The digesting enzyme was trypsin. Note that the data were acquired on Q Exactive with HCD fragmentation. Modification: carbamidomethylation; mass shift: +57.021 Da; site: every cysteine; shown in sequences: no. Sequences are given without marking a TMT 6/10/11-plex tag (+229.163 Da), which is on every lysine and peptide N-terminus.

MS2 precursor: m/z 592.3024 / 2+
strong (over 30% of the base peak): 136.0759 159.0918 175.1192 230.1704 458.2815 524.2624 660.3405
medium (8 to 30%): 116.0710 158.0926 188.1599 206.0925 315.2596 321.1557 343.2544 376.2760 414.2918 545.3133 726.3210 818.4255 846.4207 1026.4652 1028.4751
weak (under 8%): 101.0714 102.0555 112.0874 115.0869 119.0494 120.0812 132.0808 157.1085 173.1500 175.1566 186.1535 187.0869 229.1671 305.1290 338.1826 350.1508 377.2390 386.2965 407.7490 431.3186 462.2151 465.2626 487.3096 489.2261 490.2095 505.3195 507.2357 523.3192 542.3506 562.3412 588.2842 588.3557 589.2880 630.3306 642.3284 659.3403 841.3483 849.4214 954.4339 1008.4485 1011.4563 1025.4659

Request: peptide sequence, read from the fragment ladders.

The uncharged mass of the precursor at m/z 592.3024 (2+) is 1182.590 Da.

y fragments, read from the C-terminus, starting with one water and one proton (19.018):
y1 175.1192: +156.1014 = R
y2 338.1826: +163.0634 = Y
y3 524.2624: +186.0798 = W
y5 726.3210: +202.0586 = possibly A + M, or D + S (order not shown)
y6 841.3483: +115.0273 = D
From the last y ion to the whole peptide (MH+): 342.25 = L/I with the terminal +229.16

b series read N-terminus first; origin at a proton (1.007):
b1 343.2544: +342.2471 = L/I with the terminal +229.16
b2 458.2815: +115.0271 = D
b3 545.3133: +87.0318 = S
b4 660.3405: +115.0272 = D
b5 846.4207: +186.0802 = W
MH+ minus water minus the last b ion: 319.17 = possibly R + Y (order not shown)

The spectrum matches LDSDWYR, whose calculated mass is 1182.587 Da. The masses do not tell L from I, so that choice is not read from the ladders.

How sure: confident
Ion assignments:
  660.3405 b4
  230.1704 tag ion
  175.1192 y1
  524.2624 y3
  136.0759 imm Y
  159.0918 imm W
  458.2815 b2
  726.3210 y5
  343.2544 b1
  158.0926 y1-NH3
  315.2596 a1
  846.4207 b5
  321.1557 y2-NH3
  818.4255 a5
  545.3133 b3
  112.0874 imm R-NH3
  338.1826 y2
  841.3483 y6
  507.2357 y3-NH3
  157.1085 y1-H2O
  642.3284 b4-H2O
  350.1508 int. WY